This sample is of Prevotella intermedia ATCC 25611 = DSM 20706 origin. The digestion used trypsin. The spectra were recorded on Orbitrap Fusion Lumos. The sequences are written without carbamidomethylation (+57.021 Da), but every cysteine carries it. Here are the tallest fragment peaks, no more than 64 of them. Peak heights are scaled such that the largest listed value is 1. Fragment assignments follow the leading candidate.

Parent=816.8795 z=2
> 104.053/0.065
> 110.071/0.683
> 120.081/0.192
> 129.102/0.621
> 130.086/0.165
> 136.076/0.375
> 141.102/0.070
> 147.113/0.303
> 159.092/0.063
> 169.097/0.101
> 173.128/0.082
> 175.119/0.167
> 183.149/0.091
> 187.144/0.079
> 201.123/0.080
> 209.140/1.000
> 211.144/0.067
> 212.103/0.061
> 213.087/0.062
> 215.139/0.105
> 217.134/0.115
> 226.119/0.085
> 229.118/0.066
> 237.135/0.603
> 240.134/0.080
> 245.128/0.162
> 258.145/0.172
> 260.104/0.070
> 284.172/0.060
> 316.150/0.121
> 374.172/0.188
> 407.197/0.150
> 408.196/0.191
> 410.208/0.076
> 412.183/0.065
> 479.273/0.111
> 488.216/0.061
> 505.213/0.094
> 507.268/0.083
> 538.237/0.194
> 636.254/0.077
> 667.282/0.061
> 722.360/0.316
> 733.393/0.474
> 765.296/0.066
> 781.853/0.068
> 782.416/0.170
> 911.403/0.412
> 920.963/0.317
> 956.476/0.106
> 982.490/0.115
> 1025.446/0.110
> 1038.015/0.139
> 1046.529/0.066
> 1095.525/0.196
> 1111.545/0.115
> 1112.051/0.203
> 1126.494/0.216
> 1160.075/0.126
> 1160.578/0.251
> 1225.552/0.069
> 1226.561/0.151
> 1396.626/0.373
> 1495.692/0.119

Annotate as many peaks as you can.
147.113 is y_1, 407.197 is y_3, 538.237 is y_4, 667.282 is y_5, 911.403 is y_7, 1025.446 is y_8, 1126.494 is y_9, 1225.552 is y_10, 1396.626 is y_12, 1495.692 is y_13, 237.135 is b_2, 408.196 is b_4, 507.268 is b_5, 722.360 is b_7, 410.208 is b_8^2+, 1095.525 is b_10, 1226.561 is b_11, 129.102 is y_1-H2O, 130.086 is y_1-NH3, 258.145 is y_2-H2O, 209.140 is a_2, 479.273 is a_5, 173.128 is int VT-CO, 201.123 is int VT, 212.103 is int NP, 217.134 is int PF-CO, 245.128 is int PF, 374.172 is int PFE, 488.216 is int NPFE, 505.213 is int PFEM, 636.254 is int PFEMM, 765.296 is int PFEMME, 104.053 is imm(M), 110.071 is imm(H), 120.081 is imm(F)

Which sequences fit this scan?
{"HVGNVTNPFEMMEK": "99%"}